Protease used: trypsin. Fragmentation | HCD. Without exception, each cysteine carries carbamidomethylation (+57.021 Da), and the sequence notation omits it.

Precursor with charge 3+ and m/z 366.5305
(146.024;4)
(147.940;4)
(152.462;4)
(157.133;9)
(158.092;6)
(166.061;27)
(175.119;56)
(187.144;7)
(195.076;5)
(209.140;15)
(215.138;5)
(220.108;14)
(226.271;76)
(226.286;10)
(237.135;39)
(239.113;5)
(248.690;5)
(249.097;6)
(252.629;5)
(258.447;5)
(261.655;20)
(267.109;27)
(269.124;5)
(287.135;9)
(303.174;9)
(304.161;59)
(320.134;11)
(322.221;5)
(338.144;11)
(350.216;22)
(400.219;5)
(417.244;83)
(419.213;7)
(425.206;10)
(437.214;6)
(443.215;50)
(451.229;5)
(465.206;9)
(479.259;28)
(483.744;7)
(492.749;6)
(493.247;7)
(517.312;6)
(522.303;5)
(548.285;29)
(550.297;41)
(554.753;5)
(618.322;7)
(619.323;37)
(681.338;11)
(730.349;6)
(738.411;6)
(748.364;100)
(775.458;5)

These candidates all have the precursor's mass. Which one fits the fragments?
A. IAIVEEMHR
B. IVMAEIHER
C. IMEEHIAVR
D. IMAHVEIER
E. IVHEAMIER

E, namely IVHEAMIER. A count of matched b and y ions gives 3 for A, 4 for B, 2 for C, 5 for D and 12 for E.

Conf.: very high
Explained peaks: y1-NH3 = 158.092, y1 = 175.119, int. VH-CO = 209.140, int. VH = 237.135, int. HE-CO = 239.113, int. HE-H2O = 249.097, int. HE = 267.109, y2-NH3 = 287.135, y2 = 304.161, int. HEA-H2O = 320.134, a3 = 322.221, int. HEA = 338.144, b3 = 350.216, y3-NH3 = 400.219, y3 = 417.244, int. VHEA = 437.214, y7 2+ = 443.215, b4 = 479.259, y8-H2O 2+ = 483.744, y8 2+ = 492.749, y8 2+ isotope = 493.247, a5 = 522.303, y4 = 548.285, b5 = 550.297, y5 = 619.323, b6 = 681.338, y6-H2O = 730.349, y6 = 748.364